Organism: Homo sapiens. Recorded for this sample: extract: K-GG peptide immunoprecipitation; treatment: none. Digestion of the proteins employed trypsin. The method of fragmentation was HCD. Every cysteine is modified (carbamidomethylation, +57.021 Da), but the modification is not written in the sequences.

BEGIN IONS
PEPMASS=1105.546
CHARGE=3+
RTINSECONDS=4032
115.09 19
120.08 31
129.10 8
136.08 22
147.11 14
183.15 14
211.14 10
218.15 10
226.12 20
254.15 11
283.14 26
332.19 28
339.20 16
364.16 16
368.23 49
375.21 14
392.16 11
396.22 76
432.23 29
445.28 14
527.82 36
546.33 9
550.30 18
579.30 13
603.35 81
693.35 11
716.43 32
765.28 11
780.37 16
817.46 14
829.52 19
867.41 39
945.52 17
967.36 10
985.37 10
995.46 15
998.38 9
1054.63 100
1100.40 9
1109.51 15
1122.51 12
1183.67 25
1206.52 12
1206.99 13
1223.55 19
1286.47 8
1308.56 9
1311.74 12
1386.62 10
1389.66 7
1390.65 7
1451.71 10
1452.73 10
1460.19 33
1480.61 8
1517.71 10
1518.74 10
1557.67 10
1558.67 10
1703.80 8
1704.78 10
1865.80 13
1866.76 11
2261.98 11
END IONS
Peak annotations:
147.11: y1 +K
218.15: y2 +A
332.19: y3 +N
445.28: y4 +I
546.33: y5 +T
603.35: y6 +G
716.43: y7 +L
829.52: y8 +L
1054.63: y10 +PQ
527.82: y10++
1183.67: y11 +E
1311.74: y12 +Q
1460.19: y28++
283.14: b4
396.22: b5 +L
550.30: b7 +PG
817.46: b10 +PGL
945.52: b11 +Q
1389.66: b15
1517.71: b16 +Q
1703.80: b18 +GE
129.10: y1-H2O
1451.71: y28-NH3++
368.23: a5
183.15: int(PL-CO)
211.14: int(PL)
226.12: int(PQ)
339.20: int(PQL)
1390.65: b15 isotope
Sequences that fit:
  GGAPLPGPGLQGEEEQGEGDQQEPQLLGTINAK	near certain
PTMs: none
Formula: C140H224N40O53
Protein: Microtubule cross-linking factor 1 (MTCL1, Q9Y4B5)
Position in protein: 846-878
Observed mass: 3313.616 Da
Order not fixed by the main ion series: G1-P4, P6-G7, P8-L10, G12-E15, G17-E18, G19-Q21, P24-Q25